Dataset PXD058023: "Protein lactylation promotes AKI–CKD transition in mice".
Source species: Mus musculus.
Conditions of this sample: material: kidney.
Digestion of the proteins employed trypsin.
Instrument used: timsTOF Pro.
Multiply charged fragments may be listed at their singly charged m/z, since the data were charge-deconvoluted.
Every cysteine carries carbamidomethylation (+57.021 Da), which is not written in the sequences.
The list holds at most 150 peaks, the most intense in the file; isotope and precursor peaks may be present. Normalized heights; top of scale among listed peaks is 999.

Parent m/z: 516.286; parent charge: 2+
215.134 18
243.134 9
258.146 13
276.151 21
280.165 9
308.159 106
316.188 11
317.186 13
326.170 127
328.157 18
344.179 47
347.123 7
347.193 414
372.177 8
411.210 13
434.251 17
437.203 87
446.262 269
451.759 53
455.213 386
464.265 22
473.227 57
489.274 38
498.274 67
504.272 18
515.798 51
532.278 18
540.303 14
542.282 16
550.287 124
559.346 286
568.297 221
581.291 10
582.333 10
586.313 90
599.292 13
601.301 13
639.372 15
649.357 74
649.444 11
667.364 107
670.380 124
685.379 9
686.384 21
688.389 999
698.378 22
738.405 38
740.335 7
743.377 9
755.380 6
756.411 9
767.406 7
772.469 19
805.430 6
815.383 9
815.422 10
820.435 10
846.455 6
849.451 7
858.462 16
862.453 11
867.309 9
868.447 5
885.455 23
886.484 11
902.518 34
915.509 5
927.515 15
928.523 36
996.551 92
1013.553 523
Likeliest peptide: EK(hib)ELVAEK, probable, 90%
Mods: hydroxyisobutyrylation on K2; Molecular formula: C45H78N10O17; Monoisotopic mass: 1030.5546 Da; Matched intensity: 67%; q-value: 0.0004; Protein: Early endosome antigen 1 (Eea1, Q8BL66); Location: 1116-1123; Species: Mus musculus; Residues whose order the peaks leave open: none
Ion assignments: 243.134 (internal EL) | 258.146 (y2-H2O) | 276.151 (y2) | 316.188 (a2) | 326.170 (b2-H2O) | 344.179 (b2) | 347.193 (y3) | 446.262 (y4) | 451.759 (y7²⁺) | 455.213 (b3-H2O) | 473.227 (b3) | 559.346 (y5) | 568.297 (b4-H2O) | 586.313 (b4) | 667.364 (b5-H2O) | 670.380 (y6-H2O) | 685.379 (b5) | 688.389 (y6) | 738.405 (b6-H2O) | 756.411 (b6) | 885.455 (b7) | 902.518 (y7)